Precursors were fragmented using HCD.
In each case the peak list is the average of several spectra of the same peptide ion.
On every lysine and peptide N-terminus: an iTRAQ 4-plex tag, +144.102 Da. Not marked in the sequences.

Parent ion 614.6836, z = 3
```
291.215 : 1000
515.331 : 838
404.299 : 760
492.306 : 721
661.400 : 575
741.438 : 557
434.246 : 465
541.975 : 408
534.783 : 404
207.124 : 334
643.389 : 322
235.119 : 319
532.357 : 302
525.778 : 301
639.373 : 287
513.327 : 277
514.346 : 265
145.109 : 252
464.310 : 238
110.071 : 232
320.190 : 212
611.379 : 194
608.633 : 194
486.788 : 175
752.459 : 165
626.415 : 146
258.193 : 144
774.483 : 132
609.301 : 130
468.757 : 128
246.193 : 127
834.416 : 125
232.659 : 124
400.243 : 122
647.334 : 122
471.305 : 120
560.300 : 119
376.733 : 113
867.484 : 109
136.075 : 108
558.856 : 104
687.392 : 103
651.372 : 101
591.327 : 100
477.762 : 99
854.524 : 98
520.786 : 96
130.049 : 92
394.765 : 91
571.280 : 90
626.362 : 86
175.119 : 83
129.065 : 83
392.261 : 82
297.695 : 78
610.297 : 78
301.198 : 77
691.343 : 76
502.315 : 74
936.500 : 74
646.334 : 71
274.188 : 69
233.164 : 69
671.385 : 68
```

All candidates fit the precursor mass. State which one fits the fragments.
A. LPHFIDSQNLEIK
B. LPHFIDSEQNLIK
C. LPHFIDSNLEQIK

C, sequence LPHFIDSNLEQIK. b and y ions matched in the spectrum: 11 for A, 11 for B and 16 for C.

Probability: 0.99
Marked peaks: imm(H) = 110.071; intact tag = 145.109; PH-CO internal = 207.124; PH internal = 235.119; b1 = 258.193; y1-NH3 = 274.188; y1 = 291.215; b4^2 = 320.190; b5^2 = 376.733; y2 = 404.299; b6^2 = 434.246; a3 = 464.310; b7-H2O^2 = 468.757; b7^2 = 477.762; b3 = 492.306; y3-H2O = 514.346; y3-NH3 = 515.331; b8-H2O^2 = 525.778; y3 = 532.357; b8^2 = 534.783; b9^2 = 591.327; PHFID internal = 610.297; a4 = 611.379; b4 = 639.373; y4-H2O = 643.389; b10-NH3^2 = 647.334; y4 = 661.400; b5 = 752.459; y5 = 774.483; b6 = 867.484; b7-H2O = 936.500